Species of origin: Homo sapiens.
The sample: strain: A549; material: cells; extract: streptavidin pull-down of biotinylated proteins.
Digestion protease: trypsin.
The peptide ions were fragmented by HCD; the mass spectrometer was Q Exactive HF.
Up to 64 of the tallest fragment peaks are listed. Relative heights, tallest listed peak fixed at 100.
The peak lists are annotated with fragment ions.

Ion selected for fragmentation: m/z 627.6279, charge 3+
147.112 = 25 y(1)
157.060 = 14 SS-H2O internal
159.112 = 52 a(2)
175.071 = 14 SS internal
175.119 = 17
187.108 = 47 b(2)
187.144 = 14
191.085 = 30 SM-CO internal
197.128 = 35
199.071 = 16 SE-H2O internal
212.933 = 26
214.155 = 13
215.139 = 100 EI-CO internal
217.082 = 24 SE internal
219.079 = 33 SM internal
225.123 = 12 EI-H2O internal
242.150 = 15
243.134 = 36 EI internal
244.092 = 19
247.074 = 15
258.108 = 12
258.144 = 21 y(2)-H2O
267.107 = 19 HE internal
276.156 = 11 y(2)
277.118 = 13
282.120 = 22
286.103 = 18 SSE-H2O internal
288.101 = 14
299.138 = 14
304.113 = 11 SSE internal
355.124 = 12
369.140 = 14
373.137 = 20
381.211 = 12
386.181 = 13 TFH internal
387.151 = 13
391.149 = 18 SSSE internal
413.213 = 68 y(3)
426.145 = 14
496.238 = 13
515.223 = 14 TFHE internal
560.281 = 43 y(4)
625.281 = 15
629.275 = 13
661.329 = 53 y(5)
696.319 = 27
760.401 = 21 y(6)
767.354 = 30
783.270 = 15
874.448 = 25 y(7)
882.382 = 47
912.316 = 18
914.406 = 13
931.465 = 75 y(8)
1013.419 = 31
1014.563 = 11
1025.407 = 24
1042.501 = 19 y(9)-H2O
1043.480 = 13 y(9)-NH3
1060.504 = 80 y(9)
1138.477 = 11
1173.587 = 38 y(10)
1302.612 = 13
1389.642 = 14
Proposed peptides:
- VSMSSSEIEGNVTFHEK: very strong, 99%
Modified residues: none | Formula: C79H125N21O30S | Calculated monoisotopic mass: 1879.8622 Da | Precursor mass error: -0.2 ppm | Share of listed intensity explained: 61% | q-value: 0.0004 | From protein: Protein AHNAK2 (AHNAK2, Q8IVF2) | Protein's organism: Homo sapiens | Order not fixed by the main ion series: V1-S2, M3-E7